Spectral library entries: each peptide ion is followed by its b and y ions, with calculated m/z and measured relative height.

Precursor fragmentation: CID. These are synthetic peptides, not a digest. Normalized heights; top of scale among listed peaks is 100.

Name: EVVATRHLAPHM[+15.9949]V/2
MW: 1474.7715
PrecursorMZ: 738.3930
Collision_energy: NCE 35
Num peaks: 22
229.118 1 b2
265.122 3 y2
402.181 9 y3
499.233 39 y4
500.271 5 b5
539.285 2 y9++
570.270 8 y5
574.803 5 y10++
606.336 16 b11++
624.338 8 y11++
656.373 7 b6
673.872 9 y12++
679.854 35 b12++
683.354 5 y6
793.432 2 b7
820.413 3 y7
906.516 20 b8
976.515 2 y8
977.553 100 b9
1074.605 2 b10
1077.562 2 y9
1211.664 3 b11

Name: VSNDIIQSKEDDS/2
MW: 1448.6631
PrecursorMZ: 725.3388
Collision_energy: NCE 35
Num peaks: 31
221.077 2 y2
301.151 2 b3
336.104 1 y3
340.640 2 y6++
404.670 1 y7++
416.178 16 b4
461.212 1 y8++
465.146 6 y4
493.269 3 b9++
517.754 1 y9++
529.262 27 b5
557.791 7 b10++
575.267 6 y10++
593.241 22 y5
615.304 18 b11++
632.289 18 y11++
642.346 31 b6
672.818 100 b12++
675.805 11 y12++
680.273 57 y6
770.404 23 b7
808.332 50 y7
857.436 8 b8
921.416 74 y8
985.531 11 b9
1034.500 18 y9
1114.574 14 b10
1149.527 6 y10
1229.601 11 b11
1263.570 6 y11
1350.602 2 y12

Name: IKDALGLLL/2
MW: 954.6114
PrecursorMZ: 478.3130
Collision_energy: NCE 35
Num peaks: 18
242.186 18 b2
245.186 57 y2
299.682 2 b6++
356.224 21 b7++
357.213 2 b3
358.270 5 y3
412.766 55 b8++
415.292 46 y4
421.771 3 y8++
428.250 16 b4
528.376 10 y5
541.334 74 b5
598.356 12 b6
599.413 6 y6
711.440 99 b7
714.440 27 y7
824.524 100 b8
842.535 9 y8

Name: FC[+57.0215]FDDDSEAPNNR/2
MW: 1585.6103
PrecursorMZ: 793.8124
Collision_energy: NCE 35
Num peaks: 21
289.162 1 y2
308.106 10 b2
403.205 1 y3
455.175 3 b3
500.258 100 y4
570.202 5 b4
571.295 43 y5
640.263 2 y11++
685.229 7 b5
700.337 9 y6
720.278 6 y12++
787.369 6 y7
887.288 3 b7
902.396 9 y8
1016.330 18 b8
1017.423 15 y9
1087.367 53 b9
1132.450 13 y10
1279.519 28 y11
1298.463 1 b11
1412.506 2 b12

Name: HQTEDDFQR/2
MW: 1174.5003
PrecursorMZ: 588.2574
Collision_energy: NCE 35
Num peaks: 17
175.119 1 y1
248.611 8 b4++
266.125 26 b2
303.178 3 y2
367.172 2 b3
450.246 36 y3
496.215 4 b4
519.728 8 y8++
565.273 27 y4
611.242 13 b5
680.300 12 y5
726.269 25 b6
809.342 13 y6
873.337 2 b7
910.390 100 y7
1001.396 3 b8
1038.449 23 y8

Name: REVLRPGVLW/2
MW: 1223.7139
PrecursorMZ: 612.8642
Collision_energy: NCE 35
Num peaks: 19
205.097 44 y1
286.151 24 b2
318.181 52 y2
327.706 16 b5++
385.219 20 b3
404.743 24 b7++
454.277 56 b8++
470.292 12 y8++
498.303 40 b4
510.819 80 b9++
571.324 92 y5
654.405 44 b5
727.425 16 y6
751.457 4 b6
840.509 36 y7
907.547 4 b8
939.577 100 y8
1020.631 12 b9
1068.620 92 y9

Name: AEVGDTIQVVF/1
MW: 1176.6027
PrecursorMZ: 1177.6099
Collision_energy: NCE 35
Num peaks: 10
472.204 2 b5
492.282 3 y4
573.251 2 b6
686.336 9 b7
706.413 2 y6
814.394 14 b8
878.462 6 y8
913.463 78 b9
977.530 9 y9
1012.531 100 b10

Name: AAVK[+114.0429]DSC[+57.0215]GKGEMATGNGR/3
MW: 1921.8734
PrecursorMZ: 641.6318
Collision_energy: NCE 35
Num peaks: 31
242.150 6 b3
346.183 6 y3
353.669 2 y7++
403.205 31 y4
484.288 22 b4
504.252 55 y5
510.748 6 y10++
516.251 12 b9++
539.259 16 y11++
544.761 6 b10++
575.290 65 y6
599.315 18 b5
609.283 71 b11++
619.274 12 y12++
662.790 45 y13++
674.803 24 b12++
686.347 4 b6
706.330 39 y7
710.321 39 b13++
720.304 47 y14++
760.845 22 b14++
789.356 2 b15++
835.373 6 y8
841.373 100 y15++
846.377 10 b7
874.888 2 b17++
890.907 39 y16++
892.394 27 y9
903.399 6 b8
926.425 4 y17++
1031.494 4 b9

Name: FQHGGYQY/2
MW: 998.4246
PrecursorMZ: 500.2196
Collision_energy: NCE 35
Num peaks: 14
182.081 43 y1
276.134 3 b2
310.140 8 y2
345.653 4 b6++
409.683 74 b7++
413.193 9 b3
426.685 1 y7++
470.215 3 b4
473.203 4 y3
527.236 6 b5
587.246 3 y5
690.299 31 b6
724.305 4 y6
818.358 100 b7

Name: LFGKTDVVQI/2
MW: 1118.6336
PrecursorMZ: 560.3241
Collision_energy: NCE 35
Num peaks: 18
260.160 14 y2
261.160 12 b2
318.181 1 b3
331.679 1 b6++
359.229 7 y3
430.747 8 b8++
446.276 5 b4
458.297 1 y4
494.777 100 b9++
503.782 10 y9++
547.324 2 b5
662.351 2 b6
674.372 2 y6
761.419 21 b7
859.488 26 y8
860.488 52 b8
988.546 8 b9
1006.557 2 y9

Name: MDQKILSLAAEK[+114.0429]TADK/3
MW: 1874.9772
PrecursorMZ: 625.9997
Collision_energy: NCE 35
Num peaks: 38
247.075 9 b2
262.140 23 y2
333.177 18 y3
338.685 11 y5++
375.133 9 b3
403.206 9 y6++
408.718 7 b7++
434.225 66 y4
438.725 60 y7++
465.260 19 b8++
474.243 43 y8++
500.778 18 b9++
503.228 11 b4
530.785 15 y9++
536.297 16 b10++
574.301 27 y10++
600.818 23 b11++
616.312 31 b5
676.362 84 y5
687.385 22 y12++
721.887 30 b12++
729.396 39 b6
751.433 19 y13++
772.411 9 b13++
805.405 86 y6
807.930 36 b14++
815.462 19 y14++
816.428 51 b7
865.443 40 b15++
872.976 28 y15++
876.442 100 y7
929.512 37 b8
947.479 39 y8
1000.550 31 b9
1060.563 2 y9
1071.587 11 b10
1147.595 4 y10
1200.629 5 b11

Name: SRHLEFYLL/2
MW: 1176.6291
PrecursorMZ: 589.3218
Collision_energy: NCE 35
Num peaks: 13
245.186 5 y2
385.701 1 b6++
408.249 2 y3
467.755 35 y7++
494.283 5 b4
523.775 100 b8++
555.318 3 y4
623.326 6 b5
684.360 1 y5
770.394 8 b6
933.458 16 b7
934.503 7 y7
1046.542 2 b8

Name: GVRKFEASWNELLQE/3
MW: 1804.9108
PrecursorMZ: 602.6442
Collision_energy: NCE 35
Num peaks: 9
276.119 15 y2
389.203 7 y3
502.287 5 y4
531.280 3 b9++
588.362 3 b5
652.823 13 b11++
709.365 53 b12++
765.907 100 b13++
829.936 100 b14++